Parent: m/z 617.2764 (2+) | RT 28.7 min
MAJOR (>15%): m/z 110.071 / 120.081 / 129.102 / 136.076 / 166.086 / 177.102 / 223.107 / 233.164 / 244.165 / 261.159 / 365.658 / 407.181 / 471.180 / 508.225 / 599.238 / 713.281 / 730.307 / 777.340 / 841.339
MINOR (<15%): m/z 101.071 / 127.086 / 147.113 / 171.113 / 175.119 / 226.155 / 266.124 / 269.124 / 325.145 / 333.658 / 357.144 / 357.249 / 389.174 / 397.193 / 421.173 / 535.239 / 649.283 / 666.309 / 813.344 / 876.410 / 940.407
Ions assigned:
mz,ion
166.086,y1
841.339,b7
223.107,y2
120.081,F immonium
777.340,b7-CH4SO
471.180,b3
713.281,b6
110.071,H immonium
407.181,b3-CH4SO
599.238,b4
266.124,HQ internal
101.071,Q immonium
813.344,a7
421.173,b7++
535.239,y10-NH3++
649.283,b6-CH4SO
876.410,b8-CH4SO
357.144,b6++
940.407,b8
171.113,VA internal
Candidate peptides:
1. M(ox)WHQGGQVAGF	0.75
2. MW(ox)HQGGQVAGF	0.20
The site of the modification is ambiguous.

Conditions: The specimen is from Scylla paramamosain. The peptides come from proteins digested with trypsin. Note that the data were acquired on Orbitrap Fusion Lumos with HCD fragmentation.